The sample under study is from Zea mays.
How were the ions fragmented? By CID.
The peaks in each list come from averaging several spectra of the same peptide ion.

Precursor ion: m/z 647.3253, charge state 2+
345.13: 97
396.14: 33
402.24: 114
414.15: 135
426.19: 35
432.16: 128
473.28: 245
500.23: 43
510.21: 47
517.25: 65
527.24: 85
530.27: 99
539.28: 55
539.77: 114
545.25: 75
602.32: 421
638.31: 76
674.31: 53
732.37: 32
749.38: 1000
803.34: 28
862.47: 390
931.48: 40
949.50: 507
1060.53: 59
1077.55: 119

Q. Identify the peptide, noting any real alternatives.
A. TDQSLFEAGVAR
Conf.: firm, 99%

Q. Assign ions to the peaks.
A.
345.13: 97 b3
396.14: 33 unassigned
402.24: 114 y4
414.15: 135 b4-18
426.19: 35 unassigned
432.16: 128 b4
473.28: 245 y5
500.23: 43 unassigned
510.21: 47 unassigned
517.25: 65 a5
527.24: 85 b5-18
530.27: 99 y10-18^2
539.28: 55 y10^2
539.77: 114 unassigned
545.25: 75 b5
602.32: 421 y6
638.31: 76 parent-18^2
674.31: 53 b6-18
732.37: 32 unassigned
749.38: 1000 y7
803.34: 28 b7-18
862.47: 390 y8
931.48: 40 y9-18
949.50: 507 y9
1060.53: 59 y10-17
1077.55: 119 y10